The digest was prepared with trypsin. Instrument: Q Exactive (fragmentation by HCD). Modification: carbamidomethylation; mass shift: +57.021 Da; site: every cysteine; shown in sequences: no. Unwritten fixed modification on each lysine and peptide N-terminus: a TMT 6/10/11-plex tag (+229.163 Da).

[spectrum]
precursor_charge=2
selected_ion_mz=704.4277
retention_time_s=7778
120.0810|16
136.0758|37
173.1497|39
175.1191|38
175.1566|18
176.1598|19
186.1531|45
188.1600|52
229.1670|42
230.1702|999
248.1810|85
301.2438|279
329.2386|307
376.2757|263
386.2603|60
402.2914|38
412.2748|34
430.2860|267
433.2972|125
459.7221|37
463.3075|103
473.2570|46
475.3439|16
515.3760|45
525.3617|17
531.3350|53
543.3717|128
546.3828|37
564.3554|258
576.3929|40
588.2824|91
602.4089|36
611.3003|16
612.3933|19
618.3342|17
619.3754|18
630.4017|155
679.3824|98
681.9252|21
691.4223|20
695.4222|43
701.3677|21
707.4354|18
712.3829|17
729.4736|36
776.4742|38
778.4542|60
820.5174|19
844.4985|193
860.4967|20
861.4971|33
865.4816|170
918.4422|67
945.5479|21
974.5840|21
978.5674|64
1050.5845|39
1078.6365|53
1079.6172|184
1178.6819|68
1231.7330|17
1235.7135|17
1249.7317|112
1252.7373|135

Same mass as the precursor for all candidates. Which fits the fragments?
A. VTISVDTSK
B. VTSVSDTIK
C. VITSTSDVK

A, peptide VTISVDTSK.

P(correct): 0.99
Explained peaks: 230.1702 (cleaved tag); 301.2438 (a1); 329.2386 (b1); 376.2757 (y1); 402.2914 (a2); 412.2748 (b2-H2O); 430.2860 (b2); 463.3075 (y2); 515.3760 (a3); 525.3617 (b3-H2O); 543.3717 (b3); 564.3554 (y3); 602.4089 (a4); 612.3933 (b4-H2O); 630.4017 (b4); 679.3824 (y4); 695.4222 (precursor-H2O²⁺); 729.4736 (b5); 778.4542 (y5); 844.4985 (b6); 865.4816 (y6); 945.5479 (b7); 978.5674 (y7); 1079.6172 (y8)